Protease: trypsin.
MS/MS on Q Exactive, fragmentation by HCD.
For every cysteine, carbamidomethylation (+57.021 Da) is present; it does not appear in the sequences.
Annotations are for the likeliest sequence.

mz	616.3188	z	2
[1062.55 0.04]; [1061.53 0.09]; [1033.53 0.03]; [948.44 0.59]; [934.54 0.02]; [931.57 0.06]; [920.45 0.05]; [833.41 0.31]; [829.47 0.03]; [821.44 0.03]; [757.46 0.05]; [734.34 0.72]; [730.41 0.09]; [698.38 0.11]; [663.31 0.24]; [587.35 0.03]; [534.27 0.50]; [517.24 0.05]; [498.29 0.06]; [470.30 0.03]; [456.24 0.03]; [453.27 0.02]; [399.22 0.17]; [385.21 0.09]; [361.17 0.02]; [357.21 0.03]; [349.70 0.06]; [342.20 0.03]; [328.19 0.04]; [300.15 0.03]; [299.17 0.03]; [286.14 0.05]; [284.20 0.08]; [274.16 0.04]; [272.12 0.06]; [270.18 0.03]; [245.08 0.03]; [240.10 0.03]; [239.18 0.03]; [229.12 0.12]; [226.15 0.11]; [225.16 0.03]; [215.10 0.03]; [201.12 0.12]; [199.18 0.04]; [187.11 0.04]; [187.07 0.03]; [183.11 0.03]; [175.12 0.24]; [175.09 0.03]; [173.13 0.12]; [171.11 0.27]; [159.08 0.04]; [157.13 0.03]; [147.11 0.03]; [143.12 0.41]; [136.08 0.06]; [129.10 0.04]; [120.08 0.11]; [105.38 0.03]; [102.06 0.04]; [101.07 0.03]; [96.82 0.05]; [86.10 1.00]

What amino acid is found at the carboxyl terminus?
The residue is arginine (R).

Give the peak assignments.
mz,ion
86.10,L/I immonium
102.06,E immonium
120.08,F immonium
143.12,a(2)
171.11,b(2)
175.12,y(1)
187.11,DV-CO internal
201.12,ID-CO internal
215.10,DV internal
229.12,ID internal
284.20,b(3)
286.14,DVA internal
300.15,VAE internal
328.19,IDV internal
342.20,LID internal
399.22,b(4)
470.30,a(5)
498.29,b(5)
517.24,y(4)-NH3
534.27,y(4)
663.31,y(5)
734.34,y(6)
833.41,y(7)
948.44,y(8)
1061.53,y(9)

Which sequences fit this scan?
GLIDVAEPFDR [confident, 99%]

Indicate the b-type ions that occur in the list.
b2, b3, b4 and b5.

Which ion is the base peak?
That's L/I immonium at m/z 86.10, in other words the immonium ion of leucine or isoleucine.